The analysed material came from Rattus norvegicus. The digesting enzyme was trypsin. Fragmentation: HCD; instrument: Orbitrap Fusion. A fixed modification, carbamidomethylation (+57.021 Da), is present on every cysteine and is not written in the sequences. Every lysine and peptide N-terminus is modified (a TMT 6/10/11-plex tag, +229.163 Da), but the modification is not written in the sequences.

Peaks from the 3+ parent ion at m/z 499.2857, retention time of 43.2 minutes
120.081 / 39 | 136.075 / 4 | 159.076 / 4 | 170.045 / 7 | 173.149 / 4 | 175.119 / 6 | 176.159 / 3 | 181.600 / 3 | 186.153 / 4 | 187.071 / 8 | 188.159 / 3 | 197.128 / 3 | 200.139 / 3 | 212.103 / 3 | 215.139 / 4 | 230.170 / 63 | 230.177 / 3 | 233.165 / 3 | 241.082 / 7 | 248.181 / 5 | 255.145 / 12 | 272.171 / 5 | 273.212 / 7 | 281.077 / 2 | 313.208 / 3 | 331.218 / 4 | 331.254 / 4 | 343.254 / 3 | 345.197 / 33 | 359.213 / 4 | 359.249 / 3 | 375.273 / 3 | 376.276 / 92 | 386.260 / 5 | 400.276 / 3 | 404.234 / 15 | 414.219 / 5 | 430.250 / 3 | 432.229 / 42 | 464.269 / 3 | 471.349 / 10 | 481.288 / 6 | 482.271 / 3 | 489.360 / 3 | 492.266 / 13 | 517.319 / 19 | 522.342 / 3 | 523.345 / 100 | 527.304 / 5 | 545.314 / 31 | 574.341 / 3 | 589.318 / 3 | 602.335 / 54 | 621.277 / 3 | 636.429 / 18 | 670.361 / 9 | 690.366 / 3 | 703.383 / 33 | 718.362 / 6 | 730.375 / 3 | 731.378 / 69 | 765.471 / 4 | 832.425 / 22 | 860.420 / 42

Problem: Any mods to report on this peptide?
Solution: No, there is none to report.

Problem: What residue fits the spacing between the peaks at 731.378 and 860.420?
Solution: Subtraction gives 129.042, which matches the residue mass of glutamate (E) (129.043).

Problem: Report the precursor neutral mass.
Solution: 1494.835 Da; that is (m/z − 1.00728) times 3.

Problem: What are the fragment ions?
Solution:
- y1+, 376.28
- y2+, 523.35
- y3+, 636.43
- y4+, 765.47
- b1+, 345.20
- b2+, 432.23
- b3+, 545.31
- b4+, 602.34
- b5+, 731.38
- b6+, 860.42
- y1-NH3+, 359.25
- b2-H2O+, 414.22
- b3-H2O+, 527.30
- a2+, 404.23
- a3+, 517.32
- a4+, 574.34
- a5+, 703.38
- a6+, 832.43
- int. GE-CO, 159.08
- int. GE, 187.07
- F immonium, 120.08
- cleaved tag, 230.17

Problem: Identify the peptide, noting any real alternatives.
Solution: DSLGEELFK, firm

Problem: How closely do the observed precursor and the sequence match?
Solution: Calculated m/z: 499.2851; error: +1.1 ppm.

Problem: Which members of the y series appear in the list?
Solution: y1, y2, y3 and y4.